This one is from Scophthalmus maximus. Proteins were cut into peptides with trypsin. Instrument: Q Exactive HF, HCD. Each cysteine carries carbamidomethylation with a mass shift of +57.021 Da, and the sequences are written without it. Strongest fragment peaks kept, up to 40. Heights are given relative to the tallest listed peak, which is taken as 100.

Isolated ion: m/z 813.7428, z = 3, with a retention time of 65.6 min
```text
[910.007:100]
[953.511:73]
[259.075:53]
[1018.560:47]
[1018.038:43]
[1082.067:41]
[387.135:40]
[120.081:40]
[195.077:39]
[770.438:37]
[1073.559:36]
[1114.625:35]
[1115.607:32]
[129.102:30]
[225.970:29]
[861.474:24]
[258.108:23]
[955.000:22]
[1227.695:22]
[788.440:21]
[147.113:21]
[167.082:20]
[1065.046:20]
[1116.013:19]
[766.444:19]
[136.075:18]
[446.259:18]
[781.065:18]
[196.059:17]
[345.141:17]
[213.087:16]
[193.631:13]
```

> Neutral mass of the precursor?
2438.207 Da = 3 × (m/z − 1.00728).

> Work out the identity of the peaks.
y(1) 147.113; y(4) 446.259; y(7) 770.438; y(11) 1227.695; y(15)++ 861.474; y(16)++ 910.007; y(17)++ 953.511; y(18)++ 1018.038; y(19)++ 1082.067; y(1)-H2O 129.102; y(19)-NH3++ 1073.559; b(2)-CH4SO 213.087; b(2)-H2O 259.075; b(3)-H2O 387.135; internal QE 258.108; internal QES 345.141; imm F 120.081

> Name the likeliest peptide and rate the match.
{"EM(+15.99)QESPFFSLITDKPVQIADK": "99%"}

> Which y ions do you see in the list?
y1, y4, y7, y11, y15, y16, y17, y18 and y19.